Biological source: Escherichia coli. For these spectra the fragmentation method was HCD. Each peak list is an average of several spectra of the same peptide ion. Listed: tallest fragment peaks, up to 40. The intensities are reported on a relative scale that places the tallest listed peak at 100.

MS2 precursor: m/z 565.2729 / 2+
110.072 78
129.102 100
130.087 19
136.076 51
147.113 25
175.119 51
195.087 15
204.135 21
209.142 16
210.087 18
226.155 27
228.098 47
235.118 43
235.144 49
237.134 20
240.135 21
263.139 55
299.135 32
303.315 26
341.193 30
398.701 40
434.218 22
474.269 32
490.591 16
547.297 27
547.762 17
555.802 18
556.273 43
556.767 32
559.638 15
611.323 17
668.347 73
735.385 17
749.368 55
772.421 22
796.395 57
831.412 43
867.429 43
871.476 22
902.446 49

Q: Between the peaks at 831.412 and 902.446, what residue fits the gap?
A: The interval measures 71.034 and matches alanine (A), residue mass 71.037.

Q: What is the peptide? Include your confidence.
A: (ac)-ANAYGHGIER (99%)

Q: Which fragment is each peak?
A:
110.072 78 immonium H
129.102 100 n/a
130.087 19 n/a
136.076 51 immonium Y
147.113 25 n/a
175.119 51 y1
195.087 15 internal-GH
204.135 21 n/a
209.142 16 n/a
210.087 18 b2-H2O
226.155 27 n/a
228.098 47 b2
235.118 43 n/a
235.144 49 n/a
237.134 20 n/a
240.135 21 n/a
263.139 55 n/a
299.135 32 b3
303.315 26 n/a
341.193 30 n/a
398.701 40 n/a
434.218 22 n/a
474.269 32 y4
490.591 16 n/a
547.297 27 n/a
547.762 17 n/a
555.802 18 n/a
556.273 43 prec-H2O++
556.767 32 prec-H2O++ isotope
559.638 15 n/a
611.323 17 y5
668.347 73 y6
735.385 17 n/a
749.368 55 n/a
772.421 22 n/a
796.395 57 n/a
831.412 43 y7
867.429 43 n/a
871.476 22 n/a
902.446 49 y8

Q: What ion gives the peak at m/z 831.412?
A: The ion observed at m/z 831.412 is y7. It represents the last 7 residues (YGHGIER), charge 1+.

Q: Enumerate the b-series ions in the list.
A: b2 and b3.

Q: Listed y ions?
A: y1, y4, y5, y6, y7 and y8.